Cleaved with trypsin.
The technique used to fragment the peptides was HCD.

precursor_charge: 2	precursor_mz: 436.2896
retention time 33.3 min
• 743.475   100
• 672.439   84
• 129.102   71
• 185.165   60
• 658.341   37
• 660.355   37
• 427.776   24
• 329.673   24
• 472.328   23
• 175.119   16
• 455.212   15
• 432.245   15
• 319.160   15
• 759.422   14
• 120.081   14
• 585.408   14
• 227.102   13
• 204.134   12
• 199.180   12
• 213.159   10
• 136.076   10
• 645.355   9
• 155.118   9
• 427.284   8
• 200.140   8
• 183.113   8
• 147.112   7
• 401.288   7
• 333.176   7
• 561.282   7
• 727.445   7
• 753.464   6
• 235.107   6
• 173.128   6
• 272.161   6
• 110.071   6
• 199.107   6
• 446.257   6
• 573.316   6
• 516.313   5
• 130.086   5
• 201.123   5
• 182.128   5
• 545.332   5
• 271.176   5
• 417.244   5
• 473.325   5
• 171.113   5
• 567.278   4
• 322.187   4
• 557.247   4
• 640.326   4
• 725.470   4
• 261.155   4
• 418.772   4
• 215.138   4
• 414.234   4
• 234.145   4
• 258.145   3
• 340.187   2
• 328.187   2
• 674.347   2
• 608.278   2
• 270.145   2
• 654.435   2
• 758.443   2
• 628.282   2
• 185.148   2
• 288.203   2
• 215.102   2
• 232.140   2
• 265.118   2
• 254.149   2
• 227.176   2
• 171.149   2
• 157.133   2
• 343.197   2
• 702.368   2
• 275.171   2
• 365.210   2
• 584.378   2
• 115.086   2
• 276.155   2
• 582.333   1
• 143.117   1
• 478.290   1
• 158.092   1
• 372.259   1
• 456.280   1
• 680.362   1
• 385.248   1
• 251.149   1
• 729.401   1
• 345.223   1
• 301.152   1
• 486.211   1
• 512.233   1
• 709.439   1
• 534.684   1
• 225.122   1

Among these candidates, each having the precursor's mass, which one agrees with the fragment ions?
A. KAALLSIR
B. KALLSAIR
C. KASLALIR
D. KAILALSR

KASLALIR, option C. Count the b and y ions that match: 7 for A, 6 for B, 9 for C and 4 for D.

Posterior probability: 99%
Peak identities: 158.092 y(1)-NH3; 175.119 y(1); 182.128 b(2)-H2O; 183.113 b(2)-NH3; 200.140 b(2); 254.149 int. ASL-H2O; 270.145 b(3)-NH3; 271.176 y(2)-NH3; 272.161 int. ASL; 288.203 y(2); 343.197 int. ASLA; 401.288 y(3); 427.284 p-H2O++; 427.776 p-NH3++; 472.328 y(4); 584.378 b(6); 585.408 y(5); 654.435 y(6)-H2O; 672.439 y(6); 725.470 y(7)-H2O; 743.475 y(7)